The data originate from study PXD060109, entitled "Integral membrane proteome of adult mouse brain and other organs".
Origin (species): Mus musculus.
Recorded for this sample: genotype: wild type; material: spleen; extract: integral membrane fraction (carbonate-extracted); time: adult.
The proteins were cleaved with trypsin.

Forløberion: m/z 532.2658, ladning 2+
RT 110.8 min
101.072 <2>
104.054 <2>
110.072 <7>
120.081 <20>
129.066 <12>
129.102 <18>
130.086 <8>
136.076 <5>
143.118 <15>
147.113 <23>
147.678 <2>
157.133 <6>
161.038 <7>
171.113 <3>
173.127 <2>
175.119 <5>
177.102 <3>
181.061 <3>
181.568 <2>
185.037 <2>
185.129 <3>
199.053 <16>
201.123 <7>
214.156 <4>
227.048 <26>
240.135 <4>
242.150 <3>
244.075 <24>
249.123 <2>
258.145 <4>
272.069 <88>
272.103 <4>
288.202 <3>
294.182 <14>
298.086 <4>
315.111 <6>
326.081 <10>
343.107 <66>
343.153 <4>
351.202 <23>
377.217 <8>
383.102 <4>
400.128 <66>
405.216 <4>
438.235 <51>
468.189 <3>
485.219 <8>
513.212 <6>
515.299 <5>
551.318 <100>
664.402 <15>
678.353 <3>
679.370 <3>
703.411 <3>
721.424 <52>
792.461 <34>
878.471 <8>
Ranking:
- C[+57.0215]Q[-17.0265]AGILSGFK, 90%
Mods: carbamidomethylation on C1 and ammonia loss on Q2
Formula: C47H74N12O14S
Error: +0.2 ppm
Backbone bonds with an ion: 8 of 9
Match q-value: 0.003
From protein: Platelet endothelial cell adhesion molecule (Pecam1, Q08481)
Position in protein: 195-204
Taxon: Mus musculus
Precursor neutral mass: 1062.517 Da
Residues whose order the peaks leave open: C1-Q2
Peaks accounted for:
| m/z | ion |
|---|---|
| 147.11 | y1 |
| 294.18 | y2 |
| 351.20 | y3 |
| 438.24 | y4 |
| 551.32 | y5 |
| 664.40 | y6 |
| 721.42 | y7 |
| 792.46 | y8 |
| 272.07 | b2 |
| 343.11 | b3 |
| 400.13 | b4 |
| 513.21 | b5 |
| 129.10 | y1-H2O |
| 130.09 | y1-NH3 |
| 703.41 | y7-H2O |
| 326.08 | b3-NH3 |
| 383.10 | b4-NH3 |
| 244.08 | a2 |
| 315.11 | a3 |
| 485.22 | a5 |
| 101.07 | int AG-CO |
| 129.07 | int AG |
| 143.12 | int GI-CO |
| 171.11 | int GI |
| 173.13 | int LS-CO |
| 201.12 | int LS |
| 240.14 | int LSG-H2O |
| 242.15 | int AGI |
| 258.15 | int LSG |
| 405.22 | int LSGF |
| 120.08 | immonium F |